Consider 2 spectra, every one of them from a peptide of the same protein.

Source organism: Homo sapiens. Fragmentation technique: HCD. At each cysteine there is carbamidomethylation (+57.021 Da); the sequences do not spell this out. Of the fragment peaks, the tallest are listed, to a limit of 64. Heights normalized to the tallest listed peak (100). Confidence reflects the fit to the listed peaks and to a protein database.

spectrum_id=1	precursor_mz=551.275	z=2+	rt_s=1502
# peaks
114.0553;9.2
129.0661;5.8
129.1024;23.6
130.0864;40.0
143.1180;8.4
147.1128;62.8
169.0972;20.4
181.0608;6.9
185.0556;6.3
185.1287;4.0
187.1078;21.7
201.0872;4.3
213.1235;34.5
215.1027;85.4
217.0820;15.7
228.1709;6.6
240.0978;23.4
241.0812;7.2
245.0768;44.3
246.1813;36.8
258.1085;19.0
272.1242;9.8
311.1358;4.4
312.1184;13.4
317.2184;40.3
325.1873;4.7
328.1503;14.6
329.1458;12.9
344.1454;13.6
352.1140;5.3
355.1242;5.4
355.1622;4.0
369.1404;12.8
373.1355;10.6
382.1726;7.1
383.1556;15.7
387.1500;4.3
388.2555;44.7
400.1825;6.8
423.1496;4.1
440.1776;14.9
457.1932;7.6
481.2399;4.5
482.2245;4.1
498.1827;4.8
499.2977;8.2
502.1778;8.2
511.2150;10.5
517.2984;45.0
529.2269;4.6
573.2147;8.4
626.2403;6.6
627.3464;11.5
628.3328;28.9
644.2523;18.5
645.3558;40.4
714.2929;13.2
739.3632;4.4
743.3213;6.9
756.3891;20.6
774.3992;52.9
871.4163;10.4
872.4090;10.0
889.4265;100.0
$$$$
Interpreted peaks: y_1 at 147.11, y_2 at 246.18, y_3 at 317.22, y_4 at 388.26, y_5 at 517.30, y_6 at 645.36, y_7 at 774.40, y_8 at 889.43, b_1 at 114.06, b_2 at 213.12, b_3 at 328.15, b_4 at 457.19, b_6 at 714.29, y_1-H2O at 129.10, y_1-NH3 at 130.09, y_2-H2O at 228.17, y_6-H2O at 627.35, y_6-NH3 at 628.33, y_7-H2O at 756.39, y_8-H2O at 871.42, a_2 at 185.13, internal VD-CO at 187.11, internal EA at 201.09, internal VD at 215.10, internal DE-CO at 217.08, internal EQ-H2O at 240.10, internal DE at 245.08, internal EQ at 258.11, internal EAA at 272.12, internal QEA-H2O at 311.14, internal QEA at 329.15, internal VDE at 344.15, internal DEQ-H2O at 355.12, internal EQE-H2O at 369.14, internal DEQ at 373.14, internal EQE at 387.15, internal QEAA at 400.18, internal DEQE at 502.18
Peptide: [+42.0106]-AVDEQEAAVK
Confidence: 99%

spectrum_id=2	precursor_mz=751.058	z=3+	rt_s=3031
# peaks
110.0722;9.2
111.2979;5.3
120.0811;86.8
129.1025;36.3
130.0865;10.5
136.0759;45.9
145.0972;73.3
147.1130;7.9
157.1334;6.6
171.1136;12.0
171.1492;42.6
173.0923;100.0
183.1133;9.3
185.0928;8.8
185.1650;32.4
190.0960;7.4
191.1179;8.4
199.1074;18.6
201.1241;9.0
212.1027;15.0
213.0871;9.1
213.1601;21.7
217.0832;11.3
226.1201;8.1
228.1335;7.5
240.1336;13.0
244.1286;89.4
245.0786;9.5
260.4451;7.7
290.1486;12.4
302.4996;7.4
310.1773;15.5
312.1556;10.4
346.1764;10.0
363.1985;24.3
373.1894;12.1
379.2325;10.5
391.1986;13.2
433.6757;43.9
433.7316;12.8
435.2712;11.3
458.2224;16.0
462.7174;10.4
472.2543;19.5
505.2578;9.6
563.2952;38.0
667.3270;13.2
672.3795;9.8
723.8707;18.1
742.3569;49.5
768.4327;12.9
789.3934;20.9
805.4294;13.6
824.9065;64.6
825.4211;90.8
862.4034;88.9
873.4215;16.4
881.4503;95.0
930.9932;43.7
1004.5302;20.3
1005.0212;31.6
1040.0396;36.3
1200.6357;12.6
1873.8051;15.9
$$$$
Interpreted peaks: y_4 at 563.30, y_7 at 862.40, y_11^2+ at 667.33, y_12^2+ at 723.87, y_13^2+ at 789.39, y_14^2+ at 824.91, y_15^2+ at 881.45, y_16^2+ at 930.99, y_18^2+ at 1040.04, b_2 at 173.09, b_3 at 244.13, b_4 at 391.20, b_8 at 805.43, b_18^2+ at 1004.53, b_3-H2O at 226.12, b_4-H2O at 373.19, b_5-H2O at 472.25, a_2 at 145.10, internal LS-H2O at 183.11, internal PS at 185.09, internal VL-CO at 185.17, internal LS at 201.12, internal VL at 213.16, internal AAF at 290.15, immonium F at 120.08, immonium Y at 136.08
Peptide: TAAFVLAMLSRVEPSDRYPQ
Confidence: 99%

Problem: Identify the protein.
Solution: ATP-dependent RNA helicase DDX19A (DDX19A, Q9NUU7).

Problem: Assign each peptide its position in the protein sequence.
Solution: AVDEQEAAVK (9-18), TAAFVLAMLSRVEPSDRYPQ (144-163).

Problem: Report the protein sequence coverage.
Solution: 30/478 residues (6%).